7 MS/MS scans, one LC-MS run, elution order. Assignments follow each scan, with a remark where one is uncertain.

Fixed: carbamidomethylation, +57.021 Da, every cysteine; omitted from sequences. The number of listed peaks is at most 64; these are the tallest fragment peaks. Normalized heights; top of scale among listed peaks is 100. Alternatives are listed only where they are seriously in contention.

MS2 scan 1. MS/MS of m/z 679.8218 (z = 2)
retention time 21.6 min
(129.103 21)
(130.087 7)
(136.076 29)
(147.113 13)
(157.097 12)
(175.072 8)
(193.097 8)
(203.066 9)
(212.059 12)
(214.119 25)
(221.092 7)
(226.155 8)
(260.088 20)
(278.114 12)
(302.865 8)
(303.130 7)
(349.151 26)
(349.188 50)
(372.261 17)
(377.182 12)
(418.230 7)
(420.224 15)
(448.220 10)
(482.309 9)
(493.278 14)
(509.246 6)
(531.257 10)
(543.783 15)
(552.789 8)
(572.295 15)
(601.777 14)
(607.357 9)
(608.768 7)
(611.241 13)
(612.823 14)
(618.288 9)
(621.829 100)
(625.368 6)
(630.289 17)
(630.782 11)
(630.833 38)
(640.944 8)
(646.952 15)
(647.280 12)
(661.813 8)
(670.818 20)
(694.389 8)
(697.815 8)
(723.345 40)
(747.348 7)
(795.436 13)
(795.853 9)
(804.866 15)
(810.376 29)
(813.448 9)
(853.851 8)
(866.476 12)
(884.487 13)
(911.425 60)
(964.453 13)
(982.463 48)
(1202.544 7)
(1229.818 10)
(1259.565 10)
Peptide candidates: {"VGGYATSPSS[+79.9663]PKK": "very likely", "VGGYATSPS[+79.9663]SPKK": "long shot"}
The peaks do not settle the modification site.
Chemical formula: C56H92N15O22P | Matched intensity: 60% | Bond coverage: 9 of 12
Identified fragments (first sequence):
911.425: y8
349.188: a4
982.463: y9
723.345: y6
630.833: prec-98^2+
810.376: y7
136.076: immonium Y
349.151: int. GGYA
214.119: b3
129.103: a2
670.818: prec-18^2+
372.261: y3
630.289: y12^2+
420.224: a5
601.777: y11^2+
147.113: y1
884.487: y9-98
964.453: y9-18
157.097: b2
377.182: b4
278.114: int. GGY
531.257: b6-18
1259.565: y12
448.220: b5
618.288: b7-18
813.448: y8-98
193.097: int. GY-28
552.789: y11-98^2+
226.155: int. PK
130.087: y1-17
1202.544: y11
221.092: int. GY
625.368: y6-98

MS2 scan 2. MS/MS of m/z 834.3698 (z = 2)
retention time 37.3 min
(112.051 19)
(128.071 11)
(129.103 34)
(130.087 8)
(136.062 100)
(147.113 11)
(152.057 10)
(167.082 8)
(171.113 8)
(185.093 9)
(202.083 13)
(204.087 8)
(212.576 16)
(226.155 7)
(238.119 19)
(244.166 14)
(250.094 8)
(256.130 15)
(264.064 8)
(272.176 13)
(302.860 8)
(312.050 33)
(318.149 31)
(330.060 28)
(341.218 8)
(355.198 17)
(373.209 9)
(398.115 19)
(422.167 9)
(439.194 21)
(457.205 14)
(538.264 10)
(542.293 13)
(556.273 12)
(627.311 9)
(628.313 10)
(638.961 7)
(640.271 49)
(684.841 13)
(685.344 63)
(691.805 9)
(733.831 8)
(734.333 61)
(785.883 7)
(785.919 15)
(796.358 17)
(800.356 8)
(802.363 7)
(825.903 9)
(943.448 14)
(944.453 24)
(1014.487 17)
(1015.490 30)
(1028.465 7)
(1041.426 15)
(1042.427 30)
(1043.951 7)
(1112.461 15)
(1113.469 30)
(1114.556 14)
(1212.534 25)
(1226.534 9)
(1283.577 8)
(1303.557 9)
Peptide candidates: {"SNPSAVAGNETPGAS[+79.9663]TK": "likely", "SNPSAVAGNETPGAST[+79.9663]K": "long shot"}
The peaks do not settle the modification site.
Organism: Homo sapiens
Identified fragments (first sequence):
640.271: y6
129.103: y1-18
439.194: b5-18
238.119: int. PSA-18
1014.487: y11-98
355.198: int. PSAV
1112.461: y11
1041.426: y10
256.130: int. PSA
457.205: b5
943.448: y10-98
542.293: y6-98
202.083: b2
684.841: y15-98^2+
556.273: b6
147.113: y1
538.264: b6-18
627.311: b7
130.087: y1-17
733.831: y15^2+
1028.465: b11

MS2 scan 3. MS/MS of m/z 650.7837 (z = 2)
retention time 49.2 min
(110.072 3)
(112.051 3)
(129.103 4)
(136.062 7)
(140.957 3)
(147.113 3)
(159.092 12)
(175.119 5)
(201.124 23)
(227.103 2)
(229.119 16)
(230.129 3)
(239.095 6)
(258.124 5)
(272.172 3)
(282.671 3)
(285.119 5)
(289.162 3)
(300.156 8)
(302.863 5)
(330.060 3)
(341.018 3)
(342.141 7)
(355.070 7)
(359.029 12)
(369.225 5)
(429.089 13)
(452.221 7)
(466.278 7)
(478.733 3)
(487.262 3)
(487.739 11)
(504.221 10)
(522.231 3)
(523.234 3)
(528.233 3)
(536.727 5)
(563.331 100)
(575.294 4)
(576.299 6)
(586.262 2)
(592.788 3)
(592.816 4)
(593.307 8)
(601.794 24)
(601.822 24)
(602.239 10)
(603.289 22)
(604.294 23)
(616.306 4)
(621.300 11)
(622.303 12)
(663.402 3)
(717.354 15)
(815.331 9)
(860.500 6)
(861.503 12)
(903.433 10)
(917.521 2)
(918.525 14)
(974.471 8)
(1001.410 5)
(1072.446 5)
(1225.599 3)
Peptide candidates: {"DIAWTEDS[+79.9663]KR": "very likely"}
Chemical formula: C52H82N15O22P | Matched intensity: 30% | Bond coverage: 4 of 9 | Organism: Homo sapiens
Identified fragments:
601.794: prec-98^2+
201.124: a2
229.119: b2
717.354: y6-98
159.092: immonium W
487.739: y8-98^2+
903.433: y7-98
815.331: y6
300.156: b3
974.471: y8-98
452.221: y7-98^2+
1001.410: y7
536.727: y8^2+
1072.446: y8
175.119: y1
616.306: y5-98
487.262: y4-98

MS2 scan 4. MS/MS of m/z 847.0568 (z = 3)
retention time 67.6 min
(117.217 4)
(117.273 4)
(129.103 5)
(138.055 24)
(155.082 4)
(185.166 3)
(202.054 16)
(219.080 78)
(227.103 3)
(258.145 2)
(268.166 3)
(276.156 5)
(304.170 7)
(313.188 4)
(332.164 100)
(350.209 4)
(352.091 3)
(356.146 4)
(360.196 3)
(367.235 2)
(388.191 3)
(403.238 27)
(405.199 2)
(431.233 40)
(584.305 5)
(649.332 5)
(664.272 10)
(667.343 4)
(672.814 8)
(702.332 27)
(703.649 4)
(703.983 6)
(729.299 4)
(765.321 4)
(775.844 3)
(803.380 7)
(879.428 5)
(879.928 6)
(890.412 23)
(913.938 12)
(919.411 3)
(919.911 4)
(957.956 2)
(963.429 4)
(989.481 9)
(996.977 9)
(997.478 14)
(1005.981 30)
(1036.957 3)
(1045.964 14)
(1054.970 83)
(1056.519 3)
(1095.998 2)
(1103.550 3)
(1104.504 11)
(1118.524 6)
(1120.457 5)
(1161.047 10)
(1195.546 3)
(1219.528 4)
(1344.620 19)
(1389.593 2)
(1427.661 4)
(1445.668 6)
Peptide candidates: {"AM[+15.9949]IVPSS[+79.9663]PSKTPEEVSTPAEEEK": "very likely"}
Chemical formula: C104H172N25O44PS | Matched intensity: 80% | Bond coverage: 13 of 22 | Organism: Homo sapiens
Identified fragments:
332.164: b3
1054.970: y19^2+
219.080: b2
431.233: b4
1005.981: y19-98^2+
702.332: y6
403.238: a4
890.412: y8
1344.620: y12
1045.964: y19-18^2+
913.938: y17-98^2+
1104.504: y20^2+
664.272: int. PSS[+79.9663]PSK
1161.047: y21^2+
989.481: y9
672.814: y12^2+
803.380: y7
304.170: a3
1445.668: y13
879.928: y16^2+ iso1
1118.524: y10
276.156: y2
129.103: y1-18
879.428: y16^2+
155.082: b2-64
1427.661: y13-18
313.188: int. PSK
356.146: int. PEE
1195.546: b11
360.196: int. M[+15.9949]IV
268.166: b3-64
352.091: int. PSS[+79.9663]
775.844: b14^2+
227.103: int. PE
258.145: y2-18
405.199: y3
1095.998: y20-17^2+
367.235: b4-64

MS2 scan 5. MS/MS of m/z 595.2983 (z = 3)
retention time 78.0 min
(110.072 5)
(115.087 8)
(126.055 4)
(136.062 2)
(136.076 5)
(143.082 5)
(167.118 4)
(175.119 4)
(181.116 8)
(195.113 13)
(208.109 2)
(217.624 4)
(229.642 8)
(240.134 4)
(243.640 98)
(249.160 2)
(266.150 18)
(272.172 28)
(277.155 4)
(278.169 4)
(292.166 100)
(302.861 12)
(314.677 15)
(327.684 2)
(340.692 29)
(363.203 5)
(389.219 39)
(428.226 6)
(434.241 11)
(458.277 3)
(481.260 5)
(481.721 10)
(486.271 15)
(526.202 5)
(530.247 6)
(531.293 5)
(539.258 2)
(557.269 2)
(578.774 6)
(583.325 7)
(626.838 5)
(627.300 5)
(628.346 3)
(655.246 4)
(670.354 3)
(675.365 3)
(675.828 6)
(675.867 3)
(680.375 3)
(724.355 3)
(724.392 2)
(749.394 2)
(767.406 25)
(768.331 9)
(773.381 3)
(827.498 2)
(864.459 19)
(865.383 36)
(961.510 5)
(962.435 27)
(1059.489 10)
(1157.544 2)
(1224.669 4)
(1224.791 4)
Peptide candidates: {"AAPPPPPPPPPLESS[+79.9663]PR": "likely", "AAPPPPPPPPPLES[+79.9663]SPR": "long shot"}
The peaks do not settle the modification site.
Organism: Homo sapiens
Identified fragments (first sequence):
292.166: int. PPP
389.219: int. PPPP
865.383: y7
272.172: y2
962.435: y8
767.406: y7-98
864.459: y8-98
266.150: int. APP
486.271: int. PPPPP
434.241: b5
1059.489: y9
481.721: y8^2+
768.331: y6
115.087: a2
583.325: int. PPPPPP
530.247: y9^2+
675.828: y12^2+
428.226: y4-98
578.774: y10^2+
363.203: int. APPP
531.293: b6
143.082: b2
627.300: y11^2+
481.260: y9-98^2+
961.510: y9-98
526.202: y4
626.838: y12-98^2+
655.246: y5
240.134: b3
175.119: y1
628.346: b7
675.867: y13-98^2+ iso1
670.354: y6-98
724.355: y13^2+
675.365: y13-98^2+
557.269: y5-98

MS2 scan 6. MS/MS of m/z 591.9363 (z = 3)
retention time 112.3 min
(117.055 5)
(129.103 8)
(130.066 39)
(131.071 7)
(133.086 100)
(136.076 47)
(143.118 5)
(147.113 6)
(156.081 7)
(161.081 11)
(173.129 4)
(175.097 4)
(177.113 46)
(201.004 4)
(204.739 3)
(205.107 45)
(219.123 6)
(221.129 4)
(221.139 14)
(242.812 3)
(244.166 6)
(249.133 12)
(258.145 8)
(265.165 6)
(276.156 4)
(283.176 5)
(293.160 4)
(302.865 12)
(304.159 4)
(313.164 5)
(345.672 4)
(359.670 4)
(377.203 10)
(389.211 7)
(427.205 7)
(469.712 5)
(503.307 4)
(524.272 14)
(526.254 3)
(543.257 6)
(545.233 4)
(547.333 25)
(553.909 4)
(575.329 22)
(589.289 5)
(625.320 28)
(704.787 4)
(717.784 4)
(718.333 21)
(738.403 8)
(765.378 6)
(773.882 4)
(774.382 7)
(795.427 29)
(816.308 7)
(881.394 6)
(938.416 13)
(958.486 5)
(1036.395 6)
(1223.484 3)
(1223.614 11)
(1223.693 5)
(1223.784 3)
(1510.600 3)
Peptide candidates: {"YRWT[+79.9663]EYGLTFTEK": "near certain"}
Chemical formula: C80H113N18O26P | Matched intensity: 34% | Bond coverage: 8 of 12 | Organism: Homo sapiens
Identified fragments:
136.076: immonium Y
795.427: y7
625.320: y5
718.333: b5-98
524.272: y4
938.416: b7-98
377.203: y3
738.403: y6
129.103: y1-18
258.145: y2-18
389.211: y7-18^2+
816.308: b5
147.113: y1
881.394: b6-98
1036.395: b7
469.712: b7-98^2+
589.289: b4-98
313.164: y5^2+
958.486: y8
276.156: y2
359.670: b5-98^2+
304.159: y5-18^2+
526.254: b8-98^2+

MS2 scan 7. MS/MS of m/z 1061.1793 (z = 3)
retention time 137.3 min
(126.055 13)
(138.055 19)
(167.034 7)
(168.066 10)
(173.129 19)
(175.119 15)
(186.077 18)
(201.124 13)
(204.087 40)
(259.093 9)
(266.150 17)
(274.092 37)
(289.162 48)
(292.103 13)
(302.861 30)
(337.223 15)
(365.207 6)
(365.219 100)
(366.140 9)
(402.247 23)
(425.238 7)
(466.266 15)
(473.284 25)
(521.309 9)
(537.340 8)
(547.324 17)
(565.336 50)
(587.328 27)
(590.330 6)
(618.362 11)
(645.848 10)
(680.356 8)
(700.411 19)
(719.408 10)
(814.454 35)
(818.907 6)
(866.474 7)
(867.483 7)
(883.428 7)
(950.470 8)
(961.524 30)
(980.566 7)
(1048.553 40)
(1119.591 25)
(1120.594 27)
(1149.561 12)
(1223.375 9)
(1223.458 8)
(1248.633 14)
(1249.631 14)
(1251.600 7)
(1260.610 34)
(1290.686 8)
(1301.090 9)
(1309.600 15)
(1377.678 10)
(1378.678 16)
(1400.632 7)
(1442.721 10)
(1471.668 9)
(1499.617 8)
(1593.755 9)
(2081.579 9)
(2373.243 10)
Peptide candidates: {"TVPPAVPGVT[+79.9663]FLSGGQSEEEASFNLNAINR": "toss-up", "TVPPAVPGVTFLS[+79.9663]GGQSEEEASFNLNAINR": "toss-up"}
The peaks do not settle the modification site.
Organism: Homo sapiens
Identified fragments (first sequence):
365.219: int. VPPA
565.336: b6
289.162: y2
1048.553: y9
814.454: y7
961.524: y8
1120.594: y10 iso1
587.328: y5
473.284: y4
1119.591: y10
402.247: y3
173.129: a2
700.411: y6
547.324: b6-18
266.150: int. PPA
1378.678: y12 iso1
175.119: y1
466.266: b5
1249.631: y11 iso1
1248.633: y11
201.124: b2
719.408: b8
1377.678: y12
1442.721: b15-18
1593.755: y14
521.309: int. PAVPGV
259.093: int. EE
537.340: a6

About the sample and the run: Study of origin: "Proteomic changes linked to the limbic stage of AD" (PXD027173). The sample was obtained from Homo sapiens. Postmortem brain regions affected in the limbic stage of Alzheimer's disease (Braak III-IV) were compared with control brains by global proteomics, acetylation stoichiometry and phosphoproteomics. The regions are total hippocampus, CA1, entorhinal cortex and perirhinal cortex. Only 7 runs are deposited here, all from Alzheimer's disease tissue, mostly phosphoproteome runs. Cryostat sections lysed in SDS/DTT, alkylated, ethanol precipitated; lysines chemically acetylated with NAS-d3 for global/acetylome, or Fe(III)-IMAC phosphopeptide enrichment; tryptic digestion; nanoLC C18 on Q Exactive HF-X, top20 or top15 DDA. Sample details: material: brain tissue, entorhinal cortex; clinical group: Alzheimer's disease (Braak stage III-IV); extract: Fe(III)-IMAC phosphopeptide enrichment. The peptides result from digestion with trypsin. Fragmentation by HCD.